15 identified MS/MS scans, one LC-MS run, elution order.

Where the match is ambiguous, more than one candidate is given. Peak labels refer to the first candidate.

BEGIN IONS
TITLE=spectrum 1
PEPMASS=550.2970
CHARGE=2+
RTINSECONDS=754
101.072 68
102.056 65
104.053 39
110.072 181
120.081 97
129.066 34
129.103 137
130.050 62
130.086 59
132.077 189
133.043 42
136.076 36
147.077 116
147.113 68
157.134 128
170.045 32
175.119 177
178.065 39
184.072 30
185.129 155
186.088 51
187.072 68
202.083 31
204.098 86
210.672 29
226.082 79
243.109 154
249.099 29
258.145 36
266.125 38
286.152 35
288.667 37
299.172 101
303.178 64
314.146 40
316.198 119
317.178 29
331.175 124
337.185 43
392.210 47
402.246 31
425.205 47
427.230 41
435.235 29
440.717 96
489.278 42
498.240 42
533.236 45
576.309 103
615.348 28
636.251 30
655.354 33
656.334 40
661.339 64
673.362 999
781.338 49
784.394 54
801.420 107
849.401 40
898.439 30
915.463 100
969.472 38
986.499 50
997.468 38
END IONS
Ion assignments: 175.119 [y1 +R]; 303.178 [y2 +Q]; 402.246 [y3 +V]; 489.278 [y4 +S]; 576.309 [y5 +S]; 673.362 [y6 +P]; 337.185 [y6++]; 801.420 [y7 +Q]; 915.463 [y8 +N]; 986.499 [y9 +A]; 185.129 [b2 +LA]; 299.172 [b3 +N]; 427.230 [b4 +Q]; 286.152 [y2-NH3]; 655.354 [y6-H2O]; 656.334 [y6-NH3]; 784.394 [y7-NH3]; 392.210 [y7-H2O++]; 898.439 [y8-NH3]; 969.472 [y9-NH3]; 157.134 [a2]; 186.088 [internal-AN]; 243.109 [internal-NQ]; 314.146 [internal-ANQ]; 101.072 [Imm-Q]
Likeliest peptide: LANQPSSVQR (99%)
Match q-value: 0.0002 | From protein: Carboxypeptidase B-like (LOC116293333, A0A6P8HLJ0) | Location: 130-139 | Precursor neutral mass: 1098.579 Da

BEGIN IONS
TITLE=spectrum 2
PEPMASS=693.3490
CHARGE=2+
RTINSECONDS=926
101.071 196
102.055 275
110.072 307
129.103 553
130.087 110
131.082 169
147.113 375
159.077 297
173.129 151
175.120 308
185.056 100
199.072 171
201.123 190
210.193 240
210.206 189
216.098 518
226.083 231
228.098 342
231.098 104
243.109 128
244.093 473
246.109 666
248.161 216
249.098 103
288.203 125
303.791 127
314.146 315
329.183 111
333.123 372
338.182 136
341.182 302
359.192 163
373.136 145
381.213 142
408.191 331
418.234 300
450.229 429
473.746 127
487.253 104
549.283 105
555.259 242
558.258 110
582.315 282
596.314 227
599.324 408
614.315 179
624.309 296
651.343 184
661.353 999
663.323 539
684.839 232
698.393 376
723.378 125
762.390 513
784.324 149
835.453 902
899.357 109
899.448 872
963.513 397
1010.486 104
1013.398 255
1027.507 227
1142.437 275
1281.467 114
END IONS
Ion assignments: 175.120 [y1 +R]; 288.203 [y2 +I]; 549.283 [y4 +NM[Oxidation]]; 663.323 [y5 +N]; 762.390 [y6 +V]; 899.448 [y7 +H]; 450.229 [y7++]; 1027.507 [y8 +Q]; 614.315 [y10++ +SL]; 159.077 [b2 +SA]; 246.109 [b3 +S]; 359.192 [b4 +L]; 487.253 [b5 +Q]; 624.309 [b6 +H]; 723.378 [b7 +V]; 599.324 [y5-CH4SO]; 698.393 [y6-CH4SO]; 835.453 [y7-CH4SO]; 963.513 [y8-CH4SO]; 1010.486 [y8-NH3]; 582.315 [y10-CH4SO++]; 228.098 [b3-H2O]; 341.182 [b4-H2O]; 131.082 [a2]; 596.314 [a6]; 661.353 [precursor-CH4SO++]; 684.839 [precursor-NH3++]; 329.183 [internal-SLQ]; 101.071 [Imm-Q]; 110.072 [Imm-H]
Likeliest peptide: SASLQHVNNM[Oxidation]IR (90%)
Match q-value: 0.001 | From protein: Rootletin-like isoform X1 (LOC116290534, A0A6P8HCS5) | Location: 273-284 | Precursor neutral mass: 1384.683 Da

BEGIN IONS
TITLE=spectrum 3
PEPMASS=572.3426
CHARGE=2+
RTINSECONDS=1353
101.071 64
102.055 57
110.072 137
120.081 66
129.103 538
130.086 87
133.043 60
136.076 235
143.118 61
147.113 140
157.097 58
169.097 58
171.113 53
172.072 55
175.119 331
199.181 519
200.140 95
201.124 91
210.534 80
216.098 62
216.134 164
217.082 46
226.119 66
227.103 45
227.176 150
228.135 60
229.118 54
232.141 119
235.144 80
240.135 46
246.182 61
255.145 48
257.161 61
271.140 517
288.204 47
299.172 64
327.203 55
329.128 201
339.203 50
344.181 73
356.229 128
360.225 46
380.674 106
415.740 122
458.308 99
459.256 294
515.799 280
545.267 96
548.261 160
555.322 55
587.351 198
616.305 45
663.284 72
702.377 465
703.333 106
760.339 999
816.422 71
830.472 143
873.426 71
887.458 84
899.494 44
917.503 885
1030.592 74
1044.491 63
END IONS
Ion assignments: 175.119 [y1 +R]; 288.204 [y2 +L]; 458.308 [y4 +AV]; 587.351 [y5 +E]; 702.377 [y6 +D]; 830.472 [y7 +K]; 415.740 [y7++]; 917.503 [y8 +S]; 459.256 [y8++]; 1030.592 [y9 +L]; 515.799 [y9++]; 227.176 [b2 +IL]; 899.494 [y8-H2O]; 199.181 [a2]; 102.055 [Imm-E]
Likeliest peptide: ILSKDEAVLR (99%)
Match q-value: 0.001 | From protein: Fumarylacetoacetase (LOC116295459, A0A6P8HUT2) | Location: 88-97 | Precursor neutral mass: 1142.671 Da

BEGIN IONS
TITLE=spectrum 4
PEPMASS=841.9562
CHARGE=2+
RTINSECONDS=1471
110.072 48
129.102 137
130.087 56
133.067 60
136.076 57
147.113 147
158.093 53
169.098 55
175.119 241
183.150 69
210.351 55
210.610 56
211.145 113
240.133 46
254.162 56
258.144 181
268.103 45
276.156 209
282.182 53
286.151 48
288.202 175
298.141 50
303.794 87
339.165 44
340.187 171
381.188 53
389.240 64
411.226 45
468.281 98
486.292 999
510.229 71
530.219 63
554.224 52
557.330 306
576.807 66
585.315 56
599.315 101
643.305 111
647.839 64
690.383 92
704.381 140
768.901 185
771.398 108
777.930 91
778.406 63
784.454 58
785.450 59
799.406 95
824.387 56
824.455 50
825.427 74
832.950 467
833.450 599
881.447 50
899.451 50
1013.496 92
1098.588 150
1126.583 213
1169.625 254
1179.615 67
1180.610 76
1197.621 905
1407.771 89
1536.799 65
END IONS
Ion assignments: 147.113 [y1 +K]; 276.156 [y2 +E]; 389.240 [y3 +L]; 486.292 [y4 +P]; 557.330 [y5 +A]; 784.454 [y7 +NI]; 286.151 [b2 +ER]; 530.219 [b4 +DE]; 643.305 [b5 +L]; 771.398 [b6 +K]; 899.451 [b7 +Q]; 1013.496 [b8 +N]; 1126.583 [b9 +I]; 1197.621 [b10 +A]; 599.315 [b10++]; 647.839 [b11++ +P]; 1407.771 [b12 +L]; 704.381 [b12++]; 1536.799 [b13 +E]; 768.901 [b13++]; 129.102 [y1-H2O]; 130.087 [y1-NH3]; 258.144 [y2-H2O]; 468.281 [y4-H2O]; 690.383 [y12-H2O++]; 881.447 [b7-H2O]; 1179.615 [b10-H2O]; 1180.610 [b10-NH3]; 1098.588 [a9]; 1169.625 [a10]; 832.950 [precursor-H2O++]; 833.450 [precursor-NH3++]; 169.098 [internal-AP]; 183.150 [internal-PL-CO]; 211.145 [internal-PL]; 282.182 [internal-IAP]; 340.187 [internal-PLE]; 411.226 [internal-APLE]
Likeliest peptide: ERDELKQNIAPLEK (99%)
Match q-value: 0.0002 | From protein: Major antigen-like (LOC116302485, A0A6P8ILG1) | Location: 473-486 | Precursor neutral mass: 1681.898 Da

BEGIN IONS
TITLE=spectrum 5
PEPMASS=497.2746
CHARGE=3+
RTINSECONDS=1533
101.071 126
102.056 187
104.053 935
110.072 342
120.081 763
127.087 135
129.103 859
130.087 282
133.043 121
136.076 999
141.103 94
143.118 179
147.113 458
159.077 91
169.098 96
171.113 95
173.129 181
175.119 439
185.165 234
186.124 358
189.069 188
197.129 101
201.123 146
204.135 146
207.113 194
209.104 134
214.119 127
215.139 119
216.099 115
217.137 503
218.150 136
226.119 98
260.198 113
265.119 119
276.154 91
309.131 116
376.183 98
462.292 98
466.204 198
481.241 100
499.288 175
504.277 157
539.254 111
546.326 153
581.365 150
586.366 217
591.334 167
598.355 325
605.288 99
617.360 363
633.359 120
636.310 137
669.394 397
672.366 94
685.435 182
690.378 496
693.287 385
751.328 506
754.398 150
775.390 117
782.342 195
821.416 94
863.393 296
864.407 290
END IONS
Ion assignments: 147.113 [y1 +K]; 218.150 [y2 +A]; 546.326 [y6]; 633.359 [y7 +S]; 690.378 [y8 +G]; 821.416 [y9 +M]; 499.288 [b5]; 598.355 [b6 +V]; 669.394 [b7 +A]; 129.103 [y1-H2O]; 130.087 [y1-NH3]; 201.123 [y2-NH3]; 102.056 [Imm-E]; 104.053 [Imm-M]
Likeliest peptide: KAEIGVAMGSGTAVAK (99%)
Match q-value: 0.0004 | From protein: Calcium-transporting ATPase (LOC116307218, A0A6P8J171) | Location: 716-731 | Precursor neutral mass: 1488.802 Da

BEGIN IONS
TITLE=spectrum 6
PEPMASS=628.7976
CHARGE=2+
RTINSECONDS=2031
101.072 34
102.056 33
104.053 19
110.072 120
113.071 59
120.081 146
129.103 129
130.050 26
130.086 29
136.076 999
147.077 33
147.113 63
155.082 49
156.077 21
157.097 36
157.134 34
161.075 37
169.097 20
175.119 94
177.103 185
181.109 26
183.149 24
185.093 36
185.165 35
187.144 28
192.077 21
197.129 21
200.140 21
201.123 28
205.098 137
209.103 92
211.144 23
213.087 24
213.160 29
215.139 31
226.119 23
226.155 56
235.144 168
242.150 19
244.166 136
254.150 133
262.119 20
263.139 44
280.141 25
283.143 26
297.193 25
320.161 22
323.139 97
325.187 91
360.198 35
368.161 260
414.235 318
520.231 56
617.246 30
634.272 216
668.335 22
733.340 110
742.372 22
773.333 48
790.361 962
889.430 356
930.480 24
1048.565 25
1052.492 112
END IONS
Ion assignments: 175.119 [y1 +R]; 360.198 [y3 +GQ]; 520.231 [y4 +C[Carbamidomethyl]]; 634.272 [y5 +N]; 733.340 [y6 +V]; 790.361 [y7 +G]; 889.430 [y8 +V]; 1052.492 [y9 +Y]; 205.098 [b2 +GF]; 368.161 [b3 +Y]; 617.246 [y5-NH3]; 773.333 [y7-NH3]; 177.103 [a2]; 129.103 [internal-VG-CO]; 157.097 [internal-VG]; 235.144 [internal-YV-CO]; 263.139 [internal-YV]; 320.161 [internal-YVG]; 101.072 [Imm-Q]; 120.081 [Imm-F]; 136.076 [Imm-Y]
Likeliest peptide: GFYVGVNC[Carbamidomethyl]GQR (99%)
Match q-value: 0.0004 | From protein: Integrin beta (LOC116295643, A0A6P8I3A9) | Location: 564-574 | Precursor neutral mass: 1255.581 Da

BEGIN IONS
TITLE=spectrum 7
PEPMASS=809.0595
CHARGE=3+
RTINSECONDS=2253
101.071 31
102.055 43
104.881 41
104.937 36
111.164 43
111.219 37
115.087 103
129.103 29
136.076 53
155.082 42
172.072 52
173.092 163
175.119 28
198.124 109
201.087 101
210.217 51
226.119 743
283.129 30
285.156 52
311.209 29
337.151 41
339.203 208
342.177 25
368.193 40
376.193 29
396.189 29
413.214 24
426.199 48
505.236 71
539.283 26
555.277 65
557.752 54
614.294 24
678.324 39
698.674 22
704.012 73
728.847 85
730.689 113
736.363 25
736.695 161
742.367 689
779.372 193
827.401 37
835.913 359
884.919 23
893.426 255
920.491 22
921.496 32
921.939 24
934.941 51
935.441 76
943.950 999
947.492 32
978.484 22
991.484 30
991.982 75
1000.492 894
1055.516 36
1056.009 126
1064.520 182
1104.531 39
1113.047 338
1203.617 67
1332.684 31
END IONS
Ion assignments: 175.119 [y1 +R]; 376.193 [y3 +NS]; 505.236 [y4 +E]; 557.752 [y9++]; 614.294 [y10++ +L]; 678.324 [y11++ +Q]; 728.847 [y12++ +T]; 779.372 [y13++ +T]; 835.913 [y14++ +L]; 893.426 [y15++ +D]; 943.950 [y16++ +T]; 1000.492 [y17++ +I]; 1064.520 [y18++ +Q]; 1113.047 [y19++ +P]; 742.367 [y19+++]; 201.087 [b2 +AE]; 426.199 [b4 +PQ]; 539.283 [b5 +I]; 827.401 [y14-NH3++]; 884.919 [y15-NH3++]; 934.941 [y16-H2O++]; 935.441 [y16-NH3++]; 991.484 [y17-H2O++]; 991.982 [y17-NH3++]; 1055.516 [y18-H2O++]; 1056.009 [y18-NH3++]; 1104.531 [y19-NH3++]; 173.092 [a2]; 198.124 [internal-PQ-CO]; 226.119 [internal-PQ]; 339.203 [internal-PQI]; 555.277 [internal-PQITD]; 101.071 [Imm-Q]; 102.055 [Imm-E]
Likeliest peptide: AEPQITDLTTQLHNSRDENSR (90%)
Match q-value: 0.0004 | From protein: Major antigen-like (LOC116302485, A0A6P8ILG1) | Location: 2342-2362 | Precursor neutral mass: 2424.157 Da

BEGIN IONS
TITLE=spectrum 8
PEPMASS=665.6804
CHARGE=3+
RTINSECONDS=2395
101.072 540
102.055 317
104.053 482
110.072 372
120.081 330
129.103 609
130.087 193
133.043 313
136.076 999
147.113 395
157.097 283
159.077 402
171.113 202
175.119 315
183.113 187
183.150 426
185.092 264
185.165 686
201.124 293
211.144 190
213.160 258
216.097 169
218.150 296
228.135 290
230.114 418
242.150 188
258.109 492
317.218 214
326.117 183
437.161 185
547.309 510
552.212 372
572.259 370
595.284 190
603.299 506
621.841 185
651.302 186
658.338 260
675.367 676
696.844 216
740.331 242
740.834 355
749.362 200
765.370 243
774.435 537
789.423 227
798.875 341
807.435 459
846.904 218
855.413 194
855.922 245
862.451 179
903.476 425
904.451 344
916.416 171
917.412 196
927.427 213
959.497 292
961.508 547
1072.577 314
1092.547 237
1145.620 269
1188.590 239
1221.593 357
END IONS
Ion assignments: 147.113 [y1 +K]; 218.150 [y2 +A]; 317.218 [y3 +V]; 547.309 [y5 +TE]; 675.367 [y6 +Q]; 774.435 [y7 +V]; 903.476 [y8 +E]; 1188.590 [y11 +PGM]; 213.160 [b2 +VI]; 807.435 [b7]; 961.508 [b9 +PG]; 1092.547 [b10 +M]; 1221.593 [b11 +E]; 129.103 [y1-H2O]; 130.087 [y1-NH3]; 201.124 [y2-NH3]; 658.338 [y6-NH3]; 789.423 [b7-H2O]; 185.165 [a2]; 101.072 [Imm-Q]; 102.055 [Imm-E]; 104.053 [Imm-M]; 110.072 [Imm-H]
Likeliest peptide: VINIHTEPGMEVQTEVAK (99%)
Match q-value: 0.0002 | From protein: Nesprin-1-like (LOC116308019, A0A6P8J3K3) | Location: 6319-6336 | Precursor neutral mass: 1994.019 Da

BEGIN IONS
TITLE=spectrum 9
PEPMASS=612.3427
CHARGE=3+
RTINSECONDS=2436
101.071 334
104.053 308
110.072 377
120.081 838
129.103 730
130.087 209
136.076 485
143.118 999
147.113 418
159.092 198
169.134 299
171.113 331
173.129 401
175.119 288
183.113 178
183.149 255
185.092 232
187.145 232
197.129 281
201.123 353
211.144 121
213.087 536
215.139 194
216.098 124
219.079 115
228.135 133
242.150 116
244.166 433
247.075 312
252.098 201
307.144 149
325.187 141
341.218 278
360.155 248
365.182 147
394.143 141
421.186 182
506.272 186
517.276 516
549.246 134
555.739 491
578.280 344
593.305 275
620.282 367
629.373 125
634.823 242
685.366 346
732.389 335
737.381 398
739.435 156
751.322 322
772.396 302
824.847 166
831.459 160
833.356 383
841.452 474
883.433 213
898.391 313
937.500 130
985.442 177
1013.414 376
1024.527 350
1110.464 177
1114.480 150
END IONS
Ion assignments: 147.113 [y1 +K]; 517.276 [y4 +PWS]; 685.366 [y6 +PA]; 772.396 [y7 +S]; 739.435 [b7]; 129.103 [y1-H2O]; 130.087 [y1-NH3]; 883.433 [y8-NH3]; 325.187 [b3-H2O]; 101.071 [Imm-Q]; 159.092 [Imm-W]
Likeliest peptide: VDKPVVTPVQSPAPWSK (90%)
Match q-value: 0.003 | From protein: La-related protein 4B-like isoform X1 (LOC116303462, A0A6P8IPR5) | Location: 550-566 | Precursor neutral mass: 1834.006 Da

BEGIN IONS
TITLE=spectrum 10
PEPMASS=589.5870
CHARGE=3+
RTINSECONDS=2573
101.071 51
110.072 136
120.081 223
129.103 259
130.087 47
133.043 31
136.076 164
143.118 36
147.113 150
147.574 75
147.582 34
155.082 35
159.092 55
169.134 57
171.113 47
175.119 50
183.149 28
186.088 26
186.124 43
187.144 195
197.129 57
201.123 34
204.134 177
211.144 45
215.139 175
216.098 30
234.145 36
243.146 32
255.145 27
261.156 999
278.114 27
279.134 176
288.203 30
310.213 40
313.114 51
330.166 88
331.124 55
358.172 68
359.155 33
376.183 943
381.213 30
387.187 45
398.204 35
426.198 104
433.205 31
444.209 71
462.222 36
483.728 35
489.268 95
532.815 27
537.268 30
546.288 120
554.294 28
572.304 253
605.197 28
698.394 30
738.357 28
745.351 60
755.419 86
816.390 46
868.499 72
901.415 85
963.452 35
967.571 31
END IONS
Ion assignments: 147.113 [y1 +K]; 234.145 [y2 +S]; 381.213 [y3 +F]; 745.351 [y6 +SNY]; 816.390 [y7 +A]; 963.452 [y8 +F]; 186.088 [b2 +AN]; 605.197 [b6]; 129.103 [y1-H2O]; 130.087 [y1-NH3]; 313.114 [b4-NH3]; 101.071 [Imm-Q]; 120.081 [Imm-F]; 133.043 [Imm-C(cam)]; 136.076 [Imm-Y]
Likeliest peptide: ANSGC[Carbamidomethyl]DAQFASNYFSK (90%)
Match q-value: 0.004 | From protein: Melanotransferrin-like (LOC116303713, A0A6P8IS45) | Location: 161-176 | Precursor neutral mass: 1765.739 Da

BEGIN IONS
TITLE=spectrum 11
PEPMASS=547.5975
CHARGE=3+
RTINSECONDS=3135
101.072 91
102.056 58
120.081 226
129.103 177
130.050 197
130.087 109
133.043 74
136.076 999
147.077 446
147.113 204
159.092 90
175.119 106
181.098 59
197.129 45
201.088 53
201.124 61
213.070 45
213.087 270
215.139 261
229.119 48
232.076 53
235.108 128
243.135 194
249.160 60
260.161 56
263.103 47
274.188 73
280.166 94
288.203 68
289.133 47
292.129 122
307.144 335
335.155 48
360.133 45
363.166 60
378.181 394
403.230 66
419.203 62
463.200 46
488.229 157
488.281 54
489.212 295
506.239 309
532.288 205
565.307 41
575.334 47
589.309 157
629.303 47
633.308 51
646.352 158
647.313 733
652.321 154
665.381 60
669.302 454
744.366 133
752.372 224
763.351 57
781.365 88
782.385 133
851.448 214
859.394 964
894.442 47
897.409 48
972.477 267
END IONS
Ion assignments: 147.113 [y1 +K]; 307.144 [y2 +C[Carbamidomethyl]]; 378.181 [y3 +A]; 506.239 [y4 +Q]; 669.302 [y5 +Y]; 335.155 [y5++]; 782.385 [y6 +L]; 897.409 [y7 +D]; 263.103 [b2 +DF]; 419.203 [b3 +R]; 532.288 [b4 +L]; 647.313 [b5 +D]; 744.366 [b6 +P]; 859.394 [b7 +D]; 972.477 [b8 +L]; 129.103 [y1-H2O]; 130.087 [y1-NH3]; 289.133 [y2-H2O]; 488.229 [y4-H2O]; 489.212 [y4-NH3]; 629.303 [b5-H2O]; 235.108 [a2]; 201.124 [internal-LD-CO]; 213.087 [internal-DP]; 229.119 [internal-LD]; 232.076 [internal-AC[Carbamidomethyl]]; 292.129 [internal-YQ]; 360.133 [internal-QAC[Carbamidomethyl]]; 363.166 [internal-YQA]; 101.072 [Imm-Q]; 120.081 [Imm-F]; 133.043 [Imm-C(cam)]; 136.076 [Imm-Y]
Likeliest peptide: DFRLDPDLYQAC[Carbamidomethyl]K (99%)
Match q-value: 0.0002 | From protein: Golgi apparatus protein 1-like isoform X1 (LOC116292546, A0A6P8HIS0) | Location: 536-548 | Precursor neutral mass: 1639.771 Da

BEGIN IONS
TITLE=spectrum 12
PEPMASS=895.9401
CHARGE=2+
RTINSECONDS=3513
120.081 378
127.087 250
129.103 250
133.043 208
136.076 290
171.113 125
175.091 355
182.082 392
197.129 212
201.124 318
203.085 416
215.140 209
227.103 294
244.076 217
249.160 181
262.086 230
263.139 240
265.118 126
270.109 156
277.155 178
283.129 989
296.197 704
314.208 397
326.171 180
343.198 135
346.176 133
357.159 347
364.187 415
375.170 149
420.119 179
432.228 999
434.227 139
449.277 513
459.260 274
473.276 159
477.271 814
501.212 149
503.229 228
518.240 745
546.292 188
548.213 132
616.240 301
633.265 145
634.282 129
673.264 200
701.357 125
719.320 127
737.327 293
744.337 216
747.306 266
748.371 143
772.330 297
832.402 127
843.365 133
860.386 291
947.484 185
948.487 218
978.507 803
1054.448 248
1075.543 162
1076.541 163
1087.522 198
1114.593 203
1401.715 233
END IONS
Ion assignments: 518.240 [y4]; 633.265 [y5 +D]; 747.306 [y6 +N]; 860.386 [y7 +I]; 1087.522 [y9 +NI]; 171.113 [b2 +VA]; 129.103 [y1-H2O]; 501.212 [y4-NH3]; 616.240 [y5-NH3]; 843.365 [y7-NH3]; 120.081 [Imm-F]; 133.043 [Imm-C(cam)]
Likeliest peptide: VAFGTDLNIINDPNC[Carbamidomethyl]K (90%)
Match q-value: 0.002 | From protein: Cholesterol 24-hydroxylase (LOC116291041, A0A6P8HMZ7) | Location: 196-211 | Precursor neutral mass: 1789.866 Da

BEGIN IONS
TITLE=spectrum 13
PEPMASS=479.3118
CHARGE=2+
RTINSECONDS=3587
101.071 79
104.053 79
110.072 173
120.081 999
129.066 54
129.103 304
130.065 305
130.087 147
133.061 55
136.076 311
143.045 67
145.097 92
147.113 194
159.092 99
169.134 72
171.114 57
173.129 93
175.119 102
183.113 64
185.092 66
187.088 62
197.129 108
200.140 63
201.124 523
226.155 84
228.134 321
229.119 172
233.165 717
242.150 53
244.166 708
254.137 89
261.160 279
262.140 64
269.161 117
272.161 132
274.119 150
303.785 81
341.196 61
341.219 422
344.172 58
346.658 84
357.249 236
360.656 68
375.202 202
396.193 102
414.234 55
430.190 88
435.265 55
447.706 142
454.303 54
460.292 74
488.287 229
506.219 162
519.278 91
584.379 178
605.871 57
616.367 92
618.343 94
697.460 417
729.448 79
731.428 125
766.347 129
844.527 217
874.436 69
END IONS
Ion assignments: 147.113 [y1 +K]; 244.166 [y2 +P]; 357.249 [y3 +L]; 584.379 [y5 +NI]; 697.460 [y6 +I]; 844.527 [y7 +F]; 261.160 [b2 +IF]; 488.287 [b4 +IN]; 129.103 [y1-H2O]; 130.087 [y1-NH3]; 226.155 [y2-H2O]; 233.165 [a2]; 460.292 [a4]; 200.140 [internal-IN-CO]; 228.134 [internal-IN]; 341.219 [internal-INI]; 375.202 [internal-FIN]; 454.303 [internal-INIL]; 120.081 [Imm-F]
Likeliest peptide: IFINILPK (99%)
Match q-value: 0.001 | From protein: Serine/threonine kinase-like domain-containing protein STKLD1 (LOC116294856, A0A6P8I0I4) | Location: 372-379 | Precursor neutral mass: 956.609 Da

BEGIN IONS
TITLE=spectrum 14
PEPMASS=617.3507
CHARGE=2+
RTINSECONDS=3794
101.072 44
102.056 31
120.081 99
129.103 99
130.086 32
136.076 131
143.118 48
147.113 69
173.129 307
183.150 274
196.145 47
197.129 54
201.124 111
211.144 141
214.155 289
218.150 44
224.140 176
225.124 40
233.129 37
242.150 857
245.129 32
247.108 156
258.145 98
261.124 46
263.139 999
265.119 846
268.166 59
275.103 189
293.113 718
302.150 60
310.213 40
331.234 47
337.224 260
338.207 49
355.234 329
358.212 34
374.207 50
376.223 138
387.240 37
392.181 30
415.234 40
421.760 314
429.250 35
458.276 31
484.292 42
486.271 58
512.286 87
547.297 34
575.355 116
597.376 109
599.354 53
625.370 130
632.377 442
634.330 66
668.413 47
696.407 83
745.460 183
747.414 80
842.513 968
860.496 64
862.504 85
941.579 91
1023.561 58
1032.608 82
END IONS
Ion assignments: 547.297 [y5]; 634.330 [y6 +S]; 747.414 [y7 +I]; 860.496 [y8 +L]; 1023.561 [y9 +Y]; 512.286 [y9++]; 211.144 [b2 +IP]; 374.207 [b3 +Y]; 183.150 [a2]; 120.081 [Imm-F]; 136.076 [Imm-Y]
Likeliest peptide: IPYLISPAFGR (90%)
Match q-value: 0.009 | From protein: Metalloendopeptidase (LOC116308605, A0A6P8J4F4) | Location: 47-57 | Precursor neutral mass: 1232.687 Da

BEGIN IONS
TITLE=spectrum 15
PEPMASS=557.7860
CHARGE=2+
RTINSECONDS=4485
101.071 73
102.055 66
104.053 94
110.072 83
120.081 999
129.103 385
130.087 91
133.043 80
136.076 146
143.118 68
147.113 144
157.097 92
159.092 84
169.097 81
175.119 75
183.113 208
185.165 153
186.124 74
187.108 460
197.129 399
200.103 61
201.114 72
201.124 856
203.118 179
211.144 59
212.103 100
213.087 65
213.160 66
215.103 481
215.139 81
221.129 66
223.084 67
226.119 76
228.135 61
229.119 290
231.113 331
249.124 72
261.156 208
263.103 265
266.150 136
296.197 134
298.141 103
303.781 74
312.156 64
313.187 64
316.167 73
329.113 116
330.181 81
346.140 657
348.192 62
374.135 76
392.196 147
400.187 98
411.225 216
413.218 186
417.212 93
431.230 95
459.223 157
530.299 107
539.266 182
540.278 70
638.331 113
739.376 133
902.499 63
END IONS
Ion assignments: 147.113 [y1 +K]; 261.156 [y2 +N]; 392.196 [y3 +M]; 539.266 [y4 +F]; 638.331 [y5 +V]; 739.376 [y6 +T]; 229.119 [b2 +DL]; 129.103 [y1-H2O]; 130.087 [y1-NH3]; 459.223 [b4-H2O]; 201.124 [a2]; 348.192 [a3]; 104.053 [Imm-M]; 120.081 [Imm-F]
Likeliest peptide: DLFTVFMNK (99%)
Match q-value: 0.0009 | From protein: Uncharacterized protein LOC116290940 isoform X2 (LOC116290940, A0A6P8HMQ2) | Location: 1525-1533 | Precursor neutral mass: 1113.557 Da

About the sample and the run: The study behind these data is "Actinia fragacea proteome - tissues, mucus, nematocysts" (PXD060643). Sample source (organism): Actinia fragacea. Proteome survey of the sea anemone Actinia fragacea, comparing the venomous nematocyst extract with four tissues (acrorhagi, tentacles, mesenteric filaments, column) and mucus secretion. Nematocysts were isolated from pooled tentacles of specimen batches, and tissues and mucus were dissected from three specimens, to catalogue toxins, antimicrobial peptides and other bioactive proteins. Conditions of this sample: extract: SDT buffer protein extract, trypsin digest. Digestion enzyme: trypsin. Recorded with HCD fragmentation (instrument: Q Exactive HF).